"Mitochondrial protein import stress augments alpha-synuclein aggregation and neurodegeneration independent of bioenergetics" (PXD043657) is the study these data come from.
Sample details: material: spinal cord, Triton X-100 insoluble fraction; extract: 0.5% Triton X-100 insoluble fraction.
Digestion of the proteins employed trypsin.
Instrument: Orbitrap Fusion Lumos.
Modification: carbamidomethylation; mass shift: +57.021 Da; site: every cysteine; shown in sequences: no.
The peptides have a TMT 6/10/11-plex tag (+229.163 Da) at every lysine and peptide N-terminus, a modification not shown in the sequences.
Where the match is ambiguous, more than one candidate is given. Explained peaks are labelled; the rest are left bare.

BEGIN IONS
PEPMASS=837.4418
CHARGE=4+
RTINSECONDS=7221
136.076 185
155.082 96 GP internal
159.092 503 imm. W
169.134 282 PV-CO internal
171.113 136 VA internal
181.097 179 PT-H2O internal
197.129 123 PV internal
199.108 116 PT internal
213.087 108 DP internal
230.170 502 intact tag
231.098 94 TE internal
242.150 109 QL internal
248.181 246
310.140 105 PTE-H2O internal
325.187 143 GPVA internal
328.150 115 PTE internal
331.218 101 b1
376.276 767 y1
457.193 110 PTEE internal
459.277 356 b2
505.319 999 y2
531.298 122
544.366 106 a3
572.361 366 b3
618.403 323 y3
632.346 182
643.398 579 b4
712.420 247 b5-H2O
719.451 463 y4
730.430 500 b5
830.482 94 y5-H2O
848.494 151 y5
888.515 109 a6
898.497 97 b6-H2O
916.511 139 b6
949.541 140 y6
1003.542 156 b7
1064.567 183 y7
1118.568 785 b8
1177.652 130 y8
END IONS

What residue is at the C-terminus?
Lysine, K.

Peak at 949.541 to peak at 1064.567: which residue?
gap=115.026; residue=aspartate (D); residue mass=115.027

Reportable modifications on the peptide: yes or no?
No reportable modification.

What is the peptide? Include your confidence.
TQLASWSDPTEETGPVAGILDTETLEK (99%)

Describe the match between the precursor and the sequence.
Error +4.4 ppm vs. calculated m/z 837.4381.

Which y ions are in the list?
y1, y2, y3, y4, y5, y6, y7 and y8.